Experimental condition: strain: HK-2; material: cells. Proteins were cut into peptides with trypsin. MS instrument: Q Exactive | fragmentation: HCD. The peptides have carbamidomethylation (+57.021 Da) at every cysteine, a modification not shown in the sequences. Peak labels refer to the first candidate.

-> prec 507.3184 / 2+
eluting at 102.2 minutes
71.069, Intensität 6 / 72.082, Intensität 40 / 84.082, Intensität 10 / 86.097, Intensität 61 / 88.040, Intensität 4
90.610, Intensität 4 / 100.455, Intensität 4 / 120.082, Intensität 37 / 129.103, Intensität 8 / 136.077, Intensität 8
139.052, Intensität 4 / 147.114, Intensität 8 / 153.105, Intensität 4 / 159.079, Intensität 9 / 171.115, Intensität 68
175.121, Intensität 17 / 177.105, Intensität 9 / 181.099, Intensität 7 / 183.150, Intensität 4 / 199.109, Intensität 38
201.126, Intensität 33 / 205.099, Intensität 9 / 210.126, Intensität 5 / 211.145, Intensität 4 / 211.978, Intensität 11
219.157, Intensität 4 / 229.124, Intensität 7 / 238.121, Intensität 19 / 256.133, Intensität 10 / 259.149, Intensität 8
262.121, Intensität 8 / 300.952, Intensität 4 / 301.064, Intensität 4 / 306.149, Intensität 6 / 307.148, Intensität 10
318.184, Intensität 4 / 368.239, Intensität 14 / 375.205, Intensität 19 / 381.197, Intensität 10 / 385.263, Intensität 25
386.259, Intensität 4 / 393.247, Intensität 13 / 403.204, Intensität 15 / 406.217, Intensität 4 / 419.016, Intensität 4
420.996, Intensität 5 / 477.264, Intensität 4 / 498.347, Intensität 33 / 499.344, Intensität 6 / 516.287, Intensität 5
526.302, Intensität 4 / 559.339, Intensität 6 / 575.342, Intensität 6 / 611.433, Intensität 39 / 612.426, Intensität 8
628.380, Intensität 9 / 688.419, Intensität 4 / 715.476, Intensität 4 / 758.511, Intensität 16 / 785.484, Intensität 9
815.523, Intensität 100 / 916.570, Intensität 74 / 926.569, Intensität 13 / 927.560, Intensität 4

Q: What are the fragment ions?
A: 86.10 (immonium L/I) | 120.08 (immonium F) | 159.08 (internal TG) | 171.12 (a(2)) | 175.12 (y(1)) | 177.11 (internal GF-CO) | 181.10 (b(2)-H2O) | 183.15 (internal LP-CO) | 199.11 (b(2)) | 205.10 (internal GF) | 211.15 (internal LP) | 238.12 (b(3)-H2O) | 256.13 (b(3)) | 306.15 (internal TGF) | 318.18 (internal GFI) | 368.24 (y(3)-NH3) | 375.21 (a(4)) | 385.26 (y(3)) | 403.20 (b(4)) | 498.35 (y(4)) | 516.29 (b(5)) | 611.43 (y(5)) | 758.51 (y(6)) | 815.52 (y(7)) | 916.57 (y(8))

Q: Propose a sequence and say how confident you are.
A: PTGFILPIR (confidence 0.99)

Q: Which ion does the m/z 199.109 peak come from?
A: m/z 199.109 = b(2); the first 2 residues (PT), charge 1+.

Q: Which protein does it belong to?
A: C-1-tetrahydrofolate synthase, cytoplasmic (MTHFD1, P11586), residues 881 to 889.

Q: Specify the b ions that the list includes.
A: b2, b3, b4 and b5.